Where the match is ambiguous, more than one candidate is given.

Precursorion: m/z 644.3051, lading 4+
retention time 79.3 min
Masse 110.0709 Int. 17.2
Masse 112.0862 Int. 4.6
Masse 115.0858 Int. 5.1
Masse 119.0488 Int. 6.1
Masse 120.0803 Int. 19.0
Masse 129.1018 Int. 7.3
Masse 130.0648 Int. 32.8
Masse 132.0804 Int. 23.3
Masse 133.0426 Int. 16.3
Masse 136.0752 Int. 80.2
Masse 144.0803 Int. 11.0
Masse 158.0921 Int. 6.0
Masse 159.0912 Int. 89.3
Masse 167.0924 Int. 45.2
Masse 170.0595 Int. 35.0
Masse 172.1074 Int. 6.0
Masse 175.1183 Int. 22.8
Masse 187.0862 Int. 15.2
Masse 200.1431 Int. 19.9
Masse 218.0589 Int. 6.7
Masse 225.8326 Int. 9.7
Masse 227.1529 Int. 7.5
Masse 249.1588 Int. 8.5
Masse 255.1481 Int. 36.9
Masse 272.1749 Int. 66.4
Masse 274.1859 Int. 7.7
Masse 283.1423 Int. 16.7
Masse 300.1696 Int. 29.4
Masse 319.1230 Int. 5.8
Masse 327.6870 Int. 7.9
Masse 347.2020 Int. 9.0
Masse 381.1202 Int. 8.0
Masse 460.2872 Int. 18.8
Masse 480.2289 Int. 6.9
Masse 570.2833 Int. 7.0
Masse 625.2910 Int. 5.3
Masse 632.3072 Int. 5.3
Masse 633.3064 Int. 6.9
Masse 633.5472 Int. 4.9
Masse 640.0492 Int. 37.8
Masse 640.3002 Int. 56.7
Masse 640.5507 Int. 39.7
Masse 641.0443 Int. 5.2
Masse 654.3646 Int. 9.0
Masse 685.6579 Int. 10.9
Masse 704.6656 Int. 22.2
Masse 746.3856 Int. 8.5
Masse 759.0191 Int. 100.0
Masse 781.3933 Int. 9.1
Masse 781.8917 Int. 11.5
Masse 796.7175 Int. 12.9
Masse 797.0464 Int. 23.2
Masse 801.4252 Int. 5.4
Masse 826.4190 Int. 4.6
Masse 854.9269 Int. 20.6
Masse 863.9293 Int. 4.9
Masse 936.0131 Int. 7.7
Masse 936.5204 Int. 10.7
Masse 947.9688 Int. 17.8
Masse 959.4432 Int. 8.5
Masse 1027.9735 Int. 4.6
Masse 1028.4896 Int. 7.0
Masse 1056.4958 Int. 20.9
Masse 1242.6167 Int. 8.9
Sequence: WLYGC[+57.0215]WFYRPNETFH[+57.0215]LATR (90%)
Modified residues: carbamidomethylation on C5 and carbamidomethylation on H15
Calculated monoisotopic mass: 2573.2063 Da
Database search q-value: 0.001
From protein: Protein polybromo-1 (PBRM1, Q86U86)
Position in protein: 992-1010
Taxon: Homo sapiens
Measured neutral mass: 2573.191 Da
Stretches of unproven order: Y8-R9, P10-F14, A17-T18
Peak labels: 110.0709 = Imm-H | 112.0862 = Imm-R-NH3 | 120.0803 = Imm-F | 133.0426 = Imm-C(cam) | 136.0752 = Imm-Y | 158.0921 = y1-NH3 | 159.0912 = Imm-W | 175.1183 = y1 | 218.0589 = int. GC[+57.0215] | 272.1749 = a2 | 300.1696 = b2 | 327.6870 = y5^2 | 347.2020 = y3 | 381.1202 = int. YGC[+57.0215] | 460.2872 = y4 | 570.2833 = y13^3 | 632.3072 = y14^3 | 640.0492 = prec-NH3^4 | 640.3002 = prec-NH3^4 iso1 | 640.5507 = prec-NH3^4 iso2 | 654.3646 = y5 | 685.6579 = y15^3 | 704.6656 = y16^3 | 759.0191 = y17^3 | 781.3933 = y12^2 | 781.8917 = y12^2 iso1 | 796.7175 = y18^3 | 797.0464 = y18^3 iso1 | 854.9269 = y13^2 | 947.9688 = y14^2 | 1027.9735 = y15^2 | 1056.4958 = y16^2 | 1242.6167 = y10

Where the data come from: Organism: Homo sapiens. PBAF (expressed in Expi293F cells) mixed 1:1 with acetylated nucleosome plus ADP-BeF3, cross-linked with DSS, acetone precipitated, reduced, alkylated, trypsin digested, C18 desalted; EASY-nLC, Q Exactive DDA, pLink2 analysis. The sample: strain: Expi293F; material: purified recombinant PBAF complex bound to acetylated nucleosome; treatment: DSS cross-linking with ADP-BeF3. The protease used was trypsin. Recorded with HCD fragmentation (instrument: Q Exactive).